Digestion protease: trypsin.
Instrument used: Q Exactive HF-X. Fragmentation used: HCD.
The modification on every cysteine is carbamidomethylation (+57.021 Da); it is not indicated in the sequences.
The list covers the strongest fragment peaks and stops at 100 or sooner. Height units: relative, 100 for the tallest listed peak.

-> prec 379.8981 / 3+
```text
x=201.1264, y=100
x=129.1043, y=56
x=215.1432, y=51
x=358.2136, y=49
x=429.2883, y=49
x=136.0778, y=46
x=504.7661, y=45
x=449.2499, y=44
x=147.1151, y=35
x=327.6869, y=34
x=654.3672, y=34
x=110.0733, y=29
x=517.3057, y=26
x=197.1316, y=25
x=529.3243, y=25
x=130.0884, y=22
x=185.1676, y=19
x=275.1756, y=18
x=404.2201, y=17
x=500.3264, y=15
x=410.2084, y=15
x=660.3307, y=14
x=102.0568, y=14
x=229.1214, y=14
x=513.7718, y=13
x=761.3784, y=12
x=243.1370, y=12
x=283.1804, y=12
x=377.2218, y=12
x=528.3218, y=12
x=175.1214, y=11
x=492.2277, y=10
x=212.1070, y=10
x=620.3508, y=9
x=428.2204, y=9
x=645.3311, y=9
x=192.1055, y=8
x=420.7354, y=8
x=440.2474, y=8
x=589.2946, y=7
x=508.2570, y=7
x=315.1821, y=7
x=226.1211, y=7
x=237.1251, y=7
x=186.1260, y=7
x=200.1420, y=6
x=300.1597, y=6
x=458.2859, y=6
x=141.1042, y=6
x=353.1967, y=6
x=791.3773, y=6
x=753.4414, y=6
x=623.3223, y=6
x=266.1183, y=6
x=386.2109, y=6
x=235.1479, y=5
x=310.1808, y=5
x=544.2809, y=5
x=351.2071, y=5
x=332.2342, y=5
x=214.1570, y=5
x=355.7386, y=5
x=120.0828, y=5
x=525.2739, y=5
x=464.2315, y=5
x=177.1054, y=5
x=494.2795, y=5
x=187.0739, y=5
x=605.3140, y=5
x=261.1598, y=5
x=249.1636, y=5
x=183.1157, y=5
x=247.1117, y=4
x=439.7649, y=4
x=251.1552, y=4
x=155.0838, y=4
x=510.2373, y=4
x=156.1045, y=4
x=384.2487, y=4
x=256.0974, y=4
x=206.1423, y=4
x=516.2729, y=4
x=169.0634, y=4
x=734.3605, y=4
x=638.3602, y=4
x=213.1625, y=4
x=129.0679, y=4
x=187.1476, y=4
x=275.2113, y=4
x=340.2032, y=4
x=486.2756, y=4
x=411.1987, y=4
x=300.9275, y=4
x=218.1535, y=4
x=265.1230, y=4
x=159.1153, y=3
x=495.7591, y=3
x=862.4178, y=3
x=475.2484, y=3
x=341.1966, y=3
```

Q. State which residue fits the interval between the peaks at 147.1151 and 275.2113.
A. The gap equals 128.0962 and corresponds to lysine (K), which has a residue mass of 128.0950.

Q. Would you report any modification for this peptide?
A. No.

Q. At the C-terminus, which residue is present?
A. K (lysine).

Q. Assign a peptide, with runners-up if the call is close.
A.
* QIEGPLAPGKK, probability 99%

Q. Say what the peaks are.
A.
ion	m/z
imm E	102.0568
y1-H2O+	129.1043
y1-NH3+	130.0884
y1+	147.1151
a2+	214.1570
y2+	275.2113
y3+	332.2342
y7++	355.7386
y8++	384.2487
b4-H2O+	410.2084
b4+	428.2204
y4+	429.2883
y9-H2O++	439.7649
y5+	500.3264
b5+	525.2739
b6-H2O+	620.3508
b6+	638.3602
Probably mixed in: LEGSVHIEGAK, charge 3, m/z 380.55; its peaks: y2+ 218.1535, b2+ 243.1370, y3+ 275.1756, b3+ 300.1597, y4+ 404.2201, y5+ 517.3057, b6+ 623.3223, y6+ 654.3672, y7+ 753.4414